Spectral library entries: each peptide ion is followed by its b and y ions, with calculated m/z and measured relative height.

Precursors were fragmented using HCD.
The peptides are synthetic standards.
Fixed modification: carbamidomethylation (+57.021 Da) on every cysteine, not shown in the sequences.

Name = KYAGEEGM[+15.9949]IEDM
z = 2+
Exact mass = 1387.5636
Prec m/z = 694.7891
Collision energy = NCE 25
150.058 ... 50 = y1
265.085 ... 100 = y2
292.166 ... 7 = b2
363.203 ... 15 = b3
368.169 ... 2 = b7 2+
394.128 ... 18 = y3
441.687 ... 31 = b8 2+
498.229 ... 12 = b9 2+
507.212 ... 10 = y4
549.267 ... 23 = b5
562.750 ... 17 = b10 2+
620.264 ... 45 = b11 2+
678.309 ... 21 = b6
711.269 ... 3 = y6
735.331 ... 11 = b7
840.311 ... 5 = y7
882.366 ... 81 = b8
995.450 ... 71 = b9
1026.375 ... 5 = y9
1097.413 ... 3 = y10
1124.493 ... 73 = b10
1239.520 ... 27 = b11

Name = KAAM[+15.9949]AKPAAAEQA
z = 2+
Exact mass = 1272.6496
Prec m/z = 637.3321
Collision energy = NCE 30
200.139 ... 16 = b2
218.114 ... 68 = y2
271.176 ... 9 = b3
347.156 ... 8 = y3
418.212 ... 14 = b4
428.739 ... 12 = b9 2+
464.258 ... 31 = b10 2+
489.249 ... 17 = b5
528.779 ... 64 = b11 2+
592.808 ... 100 = b12 2+
617.344 ... 41 = b6
657.320 ... 38 = y7
785.415 ... 23 = y8
856.452 ... 38 = y9
927.508 ... 38 = b10
1056.551 ... 58 = b11
1074.525 ... 16 = y11
1145.562 ... 14 = y12

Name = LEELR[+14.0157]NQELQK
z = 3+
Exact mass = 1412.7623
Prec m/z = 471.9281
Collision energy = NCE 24
147.113 ... 2 = y1
243.134 ... 16 = b2
275.171 ... 1 = y2
372.177 ... 1 = b3
388.255 ... 2 = y3
449.243 ... 1 = b7 2+
465.262 ... 3 = y7 2+
513.764 ... 2 = b8 2+
517.298 ... 1 = y4
521.804 ... 11 = y8 2+
586.325 ... 100 = y9 2+
650.846 ... 82 = y10 2+
897.479 ... 1 = b7
1026.521 ... 3 = b8

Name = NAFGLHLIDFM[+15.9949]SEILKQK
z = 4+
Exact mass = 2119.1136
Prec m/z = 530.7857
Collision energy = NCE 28
147.113 ... 7 = y1
186.087 ... 28 = b2
275.171 ... 7 = y2
315.221 ... 6 = y5 2+
333.156 ... 7 = b3
379.742 ... 1 = y6 2+
380.542 ... 4 = y9 3+
403.266 ... 12 = y3
423.258 ... 9 = y7 2+
494.274 ... 2 = y12 3+
496.776 ... 12 = y8 2+
516.350 ... 22 = y4
539.961 ... 24 = y13 3+
570.310 ... 24 = y9 2+
577.655 ... 9 = y14 3+
596.662 ... 92 = y15 3+
627.824 ... 32 = y10 2+
629.434 ... 22 = y5
645.685 ... 100 = y16 3+
669.364 ... 27 = y17 3+
684.366 ... 20 = y11 2+
740.908 ... 17 = y12 2+
758.477 ... 6 = y6
809.437 ... 10 = y13 2+
845.509 ... 19 = y7
865.979 ... 1 = y14 2+
866.488 ... 2 = b8
894.490 ... 3 = y15 2+
992.544 ... 2 = y8

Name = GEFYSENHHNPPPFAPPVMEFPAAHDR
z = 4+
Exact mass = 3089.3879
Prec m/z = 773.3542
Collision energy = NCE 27
175.119 ... 7 = y1
187.071 ... 5 = b2
333.670 ... 36 = y6 2+
334.140 ... 3 = b3
407.204 ... 14 = y7 2+
427.205 ... 3 = y3
456.224 ... 2 = y12 3+
498.242 ... 7 = y4
537.245 ... 10 = y9 2+
551.223 ... 3 = b9 2+
551.908 ... 2 = b14 3+
569.279 ... 10 = y5
575.587 ... 6 = b15 3+
593.628 ... 3 = y16 3+
607.938 ... 9 = b16 3+
608.244 ... 21 = b10 2+
625.979 ... 13 = y17 3+
635.306 ... 2 = y11 2+
656.771 ... 12 = b11 2+
666.332 ... 100 = y6
683.832 ... 42 = y12 2+
705.297 ... 9 = b12 2+
755.365 ... 5 = y20 3+
760.006 ... 3 = b20 3+
813.400 ... 22 = y7
827.358 ... 14 = b14 2+
841.411 ... 7 = y15 2+
862.876 ... 91 = b15 2+
889.938 ... 15 = y16 2+
911.403 ... 9 = b16 2+
919.759 ... 2 = y24 3+
938.464 ... 14 = y17 2+
942.443 ... 15 = y8
995.486 ... 4 = y18 2+
1009.463 ... 39 = b18 2+
1073.483 ... 16 = y9
1074.983 ... 8 = b19 2+
1101.438 ... 3 = b9
1139.505 ... 25 = b20 2+
1172.552 ... 4 = y10
1213.039 ... 3 = b21 2+
1215.481 ... 20 = b10
1269.604 ... 7 = y11
1297.084 ... 2 = b23 2+
1312.534 ... 3 = b11
1366.657 ... 5 = y12
1724.745 ... 7 = b15

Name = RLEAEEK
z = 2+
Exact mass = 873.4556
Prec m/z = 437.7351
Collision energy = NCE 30
147.113 ... 42 = y1
276.155 ... 34 = y2
399.235 ... 13 = b3
470.272 ... 20 = b4
476.235 ... 3 = y4
599.315 ... 100 = b5
728.357 ... 61 = b6

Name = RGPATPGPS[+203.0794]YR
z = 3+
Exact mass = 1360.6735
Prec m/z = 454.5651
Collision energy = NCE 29
175.119 ... 21 = y1
214.130 ... 8 = b2
338.182 ... 6 = y2
382.220 ... 48 = b4
440.214 ... 14 = y6 2+
483.267 ... 100 = b5
637.342 ... 19 = b7
725.346 ... 22 = y4
782.368 ... 19 = y5
879.421 ... 26 = y6

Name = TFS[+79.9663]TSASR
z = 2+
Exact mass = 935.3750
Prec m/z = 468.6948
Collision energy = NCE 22
175.119 ... 3 = y1
249.123 ... 66 = b2
262.151 ... 5 = y2
333.188 ... 8 = y3
416.122 ... 7 = b3
418.171 ... 25 = y7 2+
521.268 ... 20 = y5
688.266 ... 100 = y6
835.335 ... 3 = y7

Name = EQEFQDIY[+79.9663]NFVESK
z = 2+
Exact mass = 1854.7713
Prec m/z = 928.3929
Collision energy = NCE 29
147.113 ... 7 = y1
234.145 ... 46 = y2
258.108 ... 37 = b2
363.187 ... 47 = y3
387.151 ... 30 = b3
462.256 ... 30 = y4
534.219 ... 6 = b4
609.324 ... 18 = y5
661.787 ... 5 = y10 2+
662.278 ... 13 = b5
723.367 ... 31 = y6
735.321 ... 4 = y11 2+
890.389 ... 5 = b7
966.397 ... 74 = y7
1079.481 ... 41 = y8
1194.508 ... 100 = y9
1322.566 ... 12 = y10
1469.635 ... 31 = y11
1598.677 ... 11 = y12

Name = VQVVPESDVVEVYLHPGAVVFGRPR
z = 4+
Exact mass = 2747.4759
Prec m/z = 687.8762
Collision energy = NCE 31
228.134 ... 100 = b2
272.172 ... 2 = y2
327.203 ... 73 = b3
426.271 ... 12 = b4
485.294 ... 2 = y4
528.309 ... 22 = y10 2+
596.839 ... 13 = y11 2+
632.363 ... 3 = y5
653.381 ... 12 = y12 2+
731.431 ... 2 = y6
734.912 ... 28 = y13 2+
775.078 ... 61 = y21 3+
784.446 ... 26 = y14 2+
808.101 ... 7 = y22 3+
848.968 ... 49 = y15 2+
854.425 ... 2 = b8
898.502 ... 52 = y16 2+
948.036 ... 18 = y17 2+
953.494 ... 2 = b9
1005.550 ... 10 = y18 2+
1049.066 ... 48 = y19 2+
1055.611 ... 10 = y10
1113.587 ... 19 = y20 2+
1162.113 ... 17 = y21 2+

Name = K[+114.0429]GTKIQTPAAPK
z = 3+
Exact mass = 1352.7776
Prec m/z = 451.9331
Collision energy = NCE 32
147.113 ... 17 = y1
242.150 ... 39 = y5 2+
244.166 ... 100 = y2
292.674 ... 4 = y6 2+
300.167 ... 6 = b2
315.203 ... 22 = y3
385.730 ... 3 = b6 2+
386.240 ... 14 = y4
401.214 ... 7 = b3
413.245 ... 3 = y8 2+
436.253 ... 6 = b7 2+
477.293 ... 8 = y9 2+
483.293 ... 97 = y5
484.780 ... 5 = b8 2+
520.298 ... 6 = b9 2+
527.816 ... 11 = y10 2+
529.309 ... 7 = b4
555.817 ... 5 = b10 2+
556.327 ... 35 = y11 2+
584.340 ... 32 = y6
642.393 ... 5 = b5
712.399 ... 20 = y7
770.452 ... 5 = b6
825.483 ... 13 = y8
871.500 ... 5 = b7
953.578 ... 1 = y9
1054.625 ... 2 = y10
1111.647 ... 2 = y11